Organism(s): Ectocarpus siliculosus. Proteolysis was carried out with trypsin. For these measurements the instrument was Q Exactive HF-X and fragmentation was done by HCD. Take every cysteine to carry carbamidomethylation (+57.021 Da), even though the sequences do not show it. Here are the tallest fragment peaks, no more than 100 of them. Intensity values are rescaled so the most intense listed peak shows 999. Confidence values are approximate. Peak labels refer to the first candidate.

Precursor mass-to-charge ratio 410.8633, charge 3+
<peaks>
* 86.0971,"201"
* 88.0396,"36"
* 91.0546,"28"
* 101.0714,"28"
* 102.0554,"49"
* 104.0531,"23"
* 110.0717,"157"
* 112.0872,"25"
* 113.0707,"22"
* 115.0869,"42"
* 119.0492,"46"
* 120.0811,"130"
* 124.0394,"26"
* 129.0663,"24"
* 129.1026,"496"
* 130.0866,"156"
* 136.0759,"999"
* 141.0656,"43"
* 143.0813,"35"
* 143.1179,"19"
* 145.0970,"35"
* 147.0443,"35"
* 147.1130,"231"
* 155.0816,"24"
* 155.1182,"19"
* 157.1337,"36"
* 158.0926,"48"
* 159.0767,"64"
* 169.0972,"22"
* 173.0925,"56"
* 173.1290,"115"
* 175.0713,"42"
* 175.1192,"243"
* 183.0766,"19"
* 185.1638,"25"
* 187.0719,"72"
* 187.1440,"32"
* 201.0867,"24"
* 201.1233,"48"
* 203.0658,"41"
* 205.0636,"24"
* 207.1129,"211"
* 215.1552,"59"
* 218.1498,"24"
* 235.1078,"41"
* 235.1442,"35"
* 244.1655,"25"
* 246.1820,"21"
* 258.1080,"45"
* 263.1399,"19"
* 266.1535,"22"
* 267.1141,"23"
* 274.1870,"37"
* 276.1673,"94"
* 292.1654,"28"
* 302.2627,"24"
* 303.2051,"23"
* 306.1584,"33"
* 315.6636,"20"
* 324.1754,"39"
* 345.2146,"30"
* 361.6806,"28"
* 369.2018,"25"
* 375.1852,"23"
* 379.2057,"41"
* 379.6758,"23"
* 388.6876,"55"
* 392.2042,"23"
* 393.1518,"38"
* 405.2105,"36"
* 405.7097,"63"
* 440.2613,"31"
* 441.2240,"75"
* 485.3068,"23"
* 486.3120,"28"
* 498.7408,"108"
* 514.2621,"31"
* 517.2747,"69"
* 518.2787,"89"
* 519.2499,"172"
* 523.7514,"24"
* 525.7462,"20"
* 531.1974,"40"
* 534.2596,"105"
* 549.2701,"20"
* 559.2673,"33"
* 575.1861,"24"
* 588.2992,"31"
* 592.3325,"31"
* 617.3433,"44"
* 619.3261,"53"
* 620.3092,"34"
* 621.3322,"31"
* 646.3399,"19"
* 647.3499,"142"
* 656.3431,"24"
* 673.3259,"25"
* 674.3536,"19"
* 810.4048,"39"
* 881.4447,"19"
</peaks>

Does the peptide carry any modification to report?
No.

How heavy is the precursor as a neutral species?
With 1.00728 as the proton mass, (m/z − 1.00728) × 3 = 1229.568 Da.

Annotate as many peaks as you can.
m/z 175.1192: y1
m/z 276.1673: y2
m/z 405.2105: y3
m/z 519.2499: y4
m/z 647.3499: y5
m/z 324.1754: y5^2
m/z 810.4048: y6
m/z 405.7097: y6^2
m/z 881.4447: y7
m/z 441.2240: y7^2
m/z 498.7408: y8^2
m/z 534.2596: y9^2
m/z 235.1078: b2
m/z 158.0926: y1-NH3
m/z 315.6636: y5-NH3^2
m/z 525.7462: y9-NH3^2
m/z 207.1129: a2
m/z 258.1080: int(ADA)
m/z 88.0396: immonium D
m/z 102.0554: immonium E
m/z 112.0872: immonium R-NH3
m/z 136.0759: immonium Y

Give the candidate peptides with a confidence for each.
YADAYKNETR (prob. 0.99)

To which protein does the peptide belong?
Oxidoreductase, NAD-binding, myo-inositol 2-dehydrogenase (Esi_0110_0059, D7FHR9), residues 316 to 325.